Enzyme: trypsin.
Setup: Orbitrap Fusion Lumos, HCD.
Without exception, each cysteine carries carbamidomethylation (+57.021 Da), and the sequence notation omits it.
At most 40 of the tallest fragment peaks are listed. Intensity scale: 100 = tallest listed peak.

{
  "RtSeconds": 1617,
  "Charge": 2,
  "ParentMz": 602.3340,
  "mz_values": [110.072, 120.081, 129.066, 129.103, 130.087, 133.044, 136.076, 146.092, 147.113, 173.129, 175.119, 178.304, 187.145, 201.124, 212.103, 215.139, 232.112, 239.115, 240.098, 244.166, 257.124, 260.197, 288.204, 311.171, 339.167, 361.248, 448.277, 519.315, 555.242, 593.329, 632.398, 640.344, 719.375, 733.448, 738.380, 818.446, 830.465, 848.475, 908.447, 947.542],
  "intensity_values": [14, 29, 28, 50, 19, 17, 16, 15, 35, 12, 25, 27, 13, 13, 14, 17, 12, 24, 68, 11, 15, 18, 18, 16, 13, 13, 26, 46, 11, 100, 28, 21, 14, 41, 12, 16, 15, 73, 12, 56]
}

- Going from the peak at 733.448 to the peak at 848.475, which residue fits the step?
  The gap equals 115.027 and corresponds to aspartate (D), which has a residue mass of 115.027.

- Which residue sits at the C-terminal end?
  Lysine (K).

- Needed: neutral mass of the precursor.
  The value is 1202.653 Da, the product of (m/z − 1.00728) and 2.

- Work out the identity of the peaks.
  129.103 [y(1)-H2O], 130.087 [y(1)-NH3], 147.113 [y(1)], 187.145 [int. TL-CO], 215.139 [int. TL], 239.115 [b(2)-H2O], 240.098 [b(2)-NH3], 257.124 [b(2)], 260.197 [y(2)], 339.167 [b(3)-NH3], 361.248 [y(3)], 448.277 [y(4)], 519.315 [y(5)], 555.242 [b(5)-NH3], 593.329 [parent-H2O(2+)], 632.398 [y(6)], 733.448 [y(7)], 738.380 [b(7)-H2O], 830.465 [y(8)-H2O], 848.475 [y(8)], 947.542 [y(9)]

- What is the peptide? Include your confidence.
    QQVDTLASTLK (very high)

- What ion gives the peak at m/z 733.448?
  m/z 733.448: y(7), the last 7 residues (TLASTLK), charge 1+.